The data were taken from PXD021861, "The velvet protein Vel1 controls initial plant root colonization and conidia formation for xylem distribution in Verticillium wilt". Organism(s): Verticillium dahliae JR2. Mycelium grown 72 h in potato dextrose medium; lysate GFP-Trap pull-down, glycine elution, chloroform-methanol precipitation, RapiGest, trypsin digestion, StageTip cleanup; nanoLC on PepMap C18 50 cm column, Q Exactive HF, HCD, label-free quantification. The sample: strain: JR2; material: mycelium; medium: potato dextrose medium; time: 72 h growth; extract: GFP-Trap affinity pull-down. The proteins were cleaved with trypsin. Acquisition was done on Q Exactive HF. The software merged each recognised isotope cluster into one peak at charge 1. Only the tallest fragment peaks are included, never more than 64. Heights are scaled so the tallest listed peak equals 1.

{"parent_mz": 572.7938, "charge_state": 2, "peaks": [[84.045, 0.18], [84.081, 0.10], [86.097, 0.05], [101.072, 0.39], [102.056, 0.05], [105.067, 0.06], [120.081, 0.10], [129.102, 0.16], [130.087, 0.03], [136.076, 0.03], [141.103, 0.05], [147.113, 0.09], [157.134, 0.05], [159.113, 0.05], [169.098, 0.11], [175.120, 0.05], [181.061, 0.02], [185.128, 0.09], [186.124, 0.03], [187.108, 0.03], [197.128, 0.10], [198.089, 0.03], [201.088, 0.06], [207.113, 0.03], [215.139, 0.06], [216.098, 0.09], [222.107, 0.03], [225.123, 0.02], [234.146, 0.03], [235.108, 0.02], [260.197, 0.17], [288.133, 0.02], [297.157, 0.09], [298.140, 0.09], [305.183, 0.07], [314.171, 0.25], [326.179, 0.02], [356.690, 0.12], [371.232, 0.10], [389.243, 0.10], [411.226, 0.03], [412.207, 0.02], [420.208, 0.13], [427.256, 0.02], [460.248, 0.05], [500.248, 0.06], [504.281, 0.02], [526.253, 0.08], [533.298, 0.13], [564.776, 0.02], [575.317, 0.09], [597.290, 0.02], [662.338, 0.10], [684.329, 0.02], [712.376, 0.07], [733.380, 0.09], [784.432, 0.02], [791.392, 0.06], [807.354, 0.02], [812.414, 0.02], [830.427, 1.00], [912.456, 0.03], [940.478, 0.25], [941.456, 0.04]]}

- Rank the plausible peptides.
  {"VSQPAELDASK": "99%"}

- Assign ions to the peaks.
  84.045: E-H2O immonium
84.081: K-NH3 immonium
86.097: L/I immonium
101.072: Q immonium
102.056: E immonium
129.102: y1-H2O
130.087: y1-NH3
147.113: y1
159.113: a2
169.098: b2-H2O
187.108: b2
198.089: internal-SQ-H2O
201.088: internal-AE
216.098: internal-SQ
234.146: y2
297.157: b3-H2O
298.140: b3-NH3
305.183: y3
314.171: internal-AEL
411.226: internal-PAEL
420.208: y4
526.253: internal-PAELD
533.298: y5
597.290: internal-PAELDA
662.338: y6
733.380: y7
812.414: y8-H2O
830.427: y8
940.478: y9-H2O
941.456: y9-NH3

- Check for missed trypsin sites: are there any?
  No site was missed.

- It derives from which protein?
  Branched-chain-amino-acid aminotransferase (BJF96_g3844, A0AA45AN73), residues 46 to 56 (other genes whose proteins hold it: 1).

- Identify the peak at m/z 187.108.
  Assignment for m/z 187.108: b2, i.e. the first 2 residues (VS), charge 1+.

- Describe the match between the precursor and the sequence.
  Computed m/z 572.7959, giving -3.6 ppm error.